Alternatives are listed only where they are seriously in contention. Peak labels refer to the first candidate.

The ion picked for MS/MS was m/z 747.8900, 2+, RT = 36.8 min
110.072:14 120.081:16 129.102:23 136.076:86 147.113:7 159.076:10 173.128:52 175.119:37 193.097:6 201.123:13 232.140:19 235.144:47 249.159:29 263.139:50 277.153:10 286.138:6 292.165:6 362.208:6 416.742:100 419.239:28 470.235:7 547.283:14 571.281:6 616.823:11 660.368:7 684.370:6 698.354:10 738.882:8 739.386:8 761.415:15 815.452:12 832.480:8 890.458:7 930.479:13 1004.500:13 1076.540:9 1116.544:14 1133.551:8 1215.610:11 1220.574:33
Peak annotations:
416.74,y7++
136.08,imm Y
173.13,int SL-CO
263.14,b2
235.14,a2
175.12,y1
419.24,y3
120.08,imm F
1116.54,y9-NH3
930.48,y8-NH3
201.12,int SL
815.45,y7-NH3
1215.61,y10-NH3
616.82,y10++
698.35,y11++
1076.54,b9
832.48,y7
739.39,prec-H2O++ iso1
738.88,prec-H2O++
362.21,b3
286.14,int VE(+57.02)
Plausible peptides: {"VYVE(+57.02)DGSLRPFR": "moderate"}

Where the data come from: The analysed material came from Phaeodactylum tricornutum. Recorded for this sample: material: cells. Cleavage enzyme: trypsin. Instrument used: Q Exactive Plus.